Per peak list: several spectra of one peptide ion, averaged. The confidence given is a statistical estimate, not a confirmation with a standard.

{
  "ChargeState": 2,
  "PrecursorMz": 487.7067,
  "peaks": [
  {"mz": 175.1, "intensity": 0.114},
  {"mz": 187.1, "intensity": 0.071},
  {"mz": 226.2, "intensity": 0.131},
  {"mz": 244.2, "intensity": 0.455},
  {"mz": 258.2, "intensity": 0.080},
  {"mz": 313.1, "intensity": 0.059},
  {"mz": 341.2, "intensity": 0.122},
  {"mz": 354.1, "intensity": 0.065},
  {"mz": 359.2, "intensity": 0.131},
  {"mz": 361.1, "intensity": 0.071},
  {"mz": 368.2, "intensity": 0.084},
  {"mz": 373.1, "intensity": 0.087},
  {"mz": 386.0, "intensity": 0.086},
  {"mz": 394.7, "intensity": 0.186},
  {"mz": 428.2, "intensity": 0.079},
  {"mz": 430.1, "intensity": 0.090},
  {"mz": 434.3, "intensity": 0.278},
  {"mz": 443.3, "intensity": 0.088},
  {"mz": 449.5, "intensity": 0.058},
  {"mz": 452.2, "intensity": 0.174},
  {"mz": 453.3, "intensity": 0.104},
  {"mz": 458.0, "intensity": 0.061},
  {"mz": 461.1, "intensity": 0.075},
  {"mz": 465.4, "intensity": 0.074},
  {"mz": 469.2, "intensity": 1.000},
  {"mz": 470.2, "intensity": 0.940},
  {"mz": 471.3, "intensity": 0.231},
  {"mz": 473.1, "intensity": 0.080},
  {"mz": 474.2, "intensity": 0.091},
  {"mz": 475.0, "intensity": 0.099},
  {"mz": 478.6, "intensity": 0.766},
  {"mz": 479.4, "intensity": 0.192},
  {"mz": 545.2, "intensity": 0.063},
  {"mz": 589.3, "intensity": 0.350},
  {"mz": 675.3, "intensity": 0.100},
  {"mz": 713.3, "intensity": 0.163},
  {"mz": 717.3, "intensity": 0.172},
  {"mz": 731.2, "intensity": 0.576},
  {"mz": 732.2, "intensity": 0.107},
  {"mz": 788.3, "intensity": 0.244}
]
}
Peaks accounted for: b2 187.1, y2-H2O 226.2, y2 244.2, b3 258.2, y3-H2O 341.2, y3 359.2, b4-H2O 368.2, y7^2 394.7, y8^2 452.2, y4 474.2, prec-H2O^2 478.6, y5 589.3, b7-H2O 713.3, y6 717.3, b7 731.2, b7+i 732.2, y7 788.3
Best match: ADAQDDDPK
Certainty: 0.99
Could also be: -
Theoretical neutral mass: 973.3989 Da | Protein: Chromodomain helicase hrp1 (hrp1, Q9US25) | Residues: 219-227 | Order not fixed by the main ion series: P8-K9

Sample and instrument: This sample is of Schizosaccharomyces pombe origin. Fragmentation by CID. MS2 resolution: low (0.5 m/z tolerance).